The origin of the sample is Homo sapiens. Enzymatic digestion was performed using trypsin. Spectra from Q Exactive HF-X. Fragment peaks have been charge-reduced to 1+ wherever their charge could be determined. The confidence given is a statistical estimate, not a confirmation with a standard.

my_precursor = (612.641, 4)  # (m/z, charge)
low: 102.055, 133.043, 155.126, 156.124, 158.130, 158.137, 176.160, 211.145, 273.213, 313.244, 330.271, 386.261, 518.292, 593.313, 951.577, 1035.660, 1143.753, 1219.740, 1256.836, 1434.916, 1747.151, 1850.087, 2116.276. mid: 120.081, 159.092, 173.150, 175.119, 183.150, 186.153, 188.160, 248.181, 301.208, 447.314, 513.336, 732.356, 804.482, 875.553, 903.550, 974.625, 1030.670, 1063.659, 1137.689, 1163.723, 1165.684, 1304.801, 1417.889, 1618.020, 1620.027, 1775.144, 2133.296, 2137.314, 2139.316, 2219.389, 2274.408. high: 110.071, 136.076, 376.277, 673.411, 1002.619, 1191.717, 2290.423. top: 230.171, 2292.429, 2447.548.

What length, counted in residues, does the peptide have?
Its length is 13 residues.

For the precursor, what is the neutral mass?
Using (m/z − 1.00728) × 4, the mass is 2446.535 Da.

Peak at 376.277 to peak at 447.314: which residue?
The spacing comes out at 71.037. That corresponds to alanine (A), residue mass 71.037.

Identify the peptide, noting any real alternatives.
(tmt)-AYEK(tmt)LQILK(tmt)PEAK(tmt)
Estimated probability: 99%

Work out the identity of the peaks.
m/z 102.055: imm E
m/z 136.076: imm Y
m/z 230.171: cleaved tag
m/z 273.213: a1
m/z 301.208: b1
m/z 376.277: y1
m/z 447.314: y2
m/z 593.313: b3
m/z 673.411: y4
m/z 1030.670: y5
m/z 1035.660: a5
m/z 1063.659: b5
m/z 1143.753: y6
m/z 1163.723: a6
m/z 1191.717: b6
m/z 1256.836: y7
m/z 1304.801: b7
m/z 1417.889: b8
m/z 1747.151: a9
m/z 1775.144: b9
m/z 2447.548: parent